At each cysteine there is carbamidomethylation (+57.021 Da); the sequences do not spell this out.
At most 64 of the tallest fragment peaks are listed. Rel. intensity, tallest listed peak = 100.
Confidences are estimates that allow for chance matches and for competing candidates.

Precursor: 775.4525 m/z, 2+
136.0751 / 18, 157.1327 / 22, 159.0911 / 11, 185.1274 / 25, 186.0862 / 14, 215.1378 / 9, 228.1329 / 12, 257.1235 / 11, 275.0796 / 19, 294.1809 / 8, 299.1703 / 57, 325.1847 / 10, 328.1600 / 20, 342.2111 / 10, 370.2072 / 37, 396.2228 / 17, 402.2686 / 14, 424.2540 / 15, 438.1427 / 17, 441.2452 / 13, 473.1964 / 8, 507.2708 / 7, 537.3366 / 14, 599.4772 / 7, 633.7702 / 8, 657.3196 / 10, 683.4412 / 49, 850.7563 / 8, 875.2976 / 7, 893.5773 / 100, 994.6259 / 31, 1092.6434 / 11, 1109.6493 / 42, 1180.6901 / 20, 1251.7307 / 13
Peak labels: 402.2686 (y4), 683.4412 (y7), 893.5773 (y9), 994.6259 (y10), 1109.6493 (y11), 1180.6901 (y12), 1251.7307 (y13), 185.1274 (b2), 299.1703 (b3), 370.2072 (b4), 441.2452 (b5), 657.3196 (b7), 157.1327 (a2), 342.2111 (a4), 186.0862 (NA internal), 228.1329 (LN internal), 257.1235 (NAA internal), 424.2540 (PALAA internal), 537.3366 (PALAAL internal)
Leading candidate: ALNAADTPIPALAALK, 0.99
PTMs: none
Elemental formula: C70H120N18O21
Theoretical neutral mass: 1548.8875 Da
Explained intensity: 73%
Precursor neutral mass: 1548.890 Da
Stretches of unproven order: A1-L2, P8-I9, P10-L12, A13-K16

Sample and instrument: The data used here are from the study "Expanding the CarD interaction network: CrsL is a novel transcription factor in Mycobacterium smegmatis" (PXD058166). Source species: Mycolicibacterium smegmatis. Sample details: material: cells; genotype: ApeB-FLAG; treatment: anhydrotetracycline induction; dose: 10 ng/mL anhydrotetracycline; time: stationary phase (24 h); medium: Middlebrook 7H9 with 0.2% glycerol and 0.05% Tween 80; extract: anti-FLAG immunoprecipitation eluate. The protease here was trypsin. Fragment spectra were generated by HCD and measured on Orbitrap Fusion Lumos.